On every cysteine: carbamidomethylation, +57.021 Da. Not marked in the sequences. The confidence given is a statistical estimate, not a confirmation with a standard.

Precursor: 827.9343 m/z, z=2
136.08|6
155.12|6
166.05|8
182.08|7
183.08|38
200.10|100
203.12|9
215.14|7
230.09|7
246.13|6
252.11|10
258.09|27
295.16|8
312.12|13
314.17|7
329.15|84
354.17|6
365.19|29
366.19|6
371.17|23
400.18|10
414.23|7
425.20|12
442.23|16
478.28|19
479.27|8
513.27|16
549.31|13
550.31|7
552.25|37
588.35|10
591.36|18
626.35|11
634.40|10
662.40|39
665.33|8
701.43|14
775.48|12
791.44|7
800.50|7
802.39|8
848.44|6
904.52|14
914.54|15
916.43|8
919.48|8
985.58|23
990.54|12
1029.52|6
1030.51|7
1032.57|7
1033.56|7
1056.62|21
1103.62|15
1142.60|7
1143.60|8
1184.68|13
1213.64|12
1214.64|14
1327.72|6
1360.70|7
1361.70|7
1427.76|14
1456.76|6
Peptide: AQEIALINHLPCIY - 99%
Modifications: only the fixed ones
Chemical formula: C75H119N19O21S
Precursor mass error: -0.5 ppm
Bonds covered: 11 of 13
Protein: Propionyl CoA carboxylase beta subunit (lpg1827, Q5ZUH1)
Location: 128-141
Taxon: Legionella pneumophila
Specificity: one end was not made by the enzyme
Residues the ladder does not order: A1-Q2, P11-C12
Fragment annotation: 200.10 = b2, 329.15 = b3, 183.08 = b2-NH3, 552.25 = y4, 365.19 = int(INH), 371.17 = int(LPC), 478.28 = int(LINH), 442.23 = b4, 513.27 = b5, 1103.62 = b10, 1214.64 = y10 isotope, 312.12 = b3-NH3, 425.20 = b4-NH3, 990.54 = b9, 1213.64 = y10, 626.35 = b6, 252.11 = int(NH), 916.43 = y7, 1143.60 = y9 isotope, 665.33 = y5, 802.39 = y6, 295.16 = y2, 182.08 = y1, 414.23 = a4, 1030.51 = y8 isotope, 1361.70 = b12 isotope, 1360.70 = b12, 314.17 = int(EIA), 1142.60 = y9, 1456.76 = b13-NH3, 1029.52 = y8, 136.08 = Y immonium

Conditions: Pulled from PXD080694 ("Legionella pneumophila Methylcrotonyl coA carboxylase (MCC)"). Species in the dataset: Legionella pneumophila subsp. pneumophila and Legionella pneumophila subsp. pneumophila str. Philadelphia 1. StrepXT affinity purification, SDS-PAGE, gel band excision, digestion, LC-MS/MS on Orbitrap Exploris 240. Recorded for this sample: strain: Philadelphia 1 (ATCC 33152); extract: StrepXT affinity purification, SDS-PAGE gel band. Digestion of the proteins employed trypsin. Data were collected on Orbitrap Exploris 240.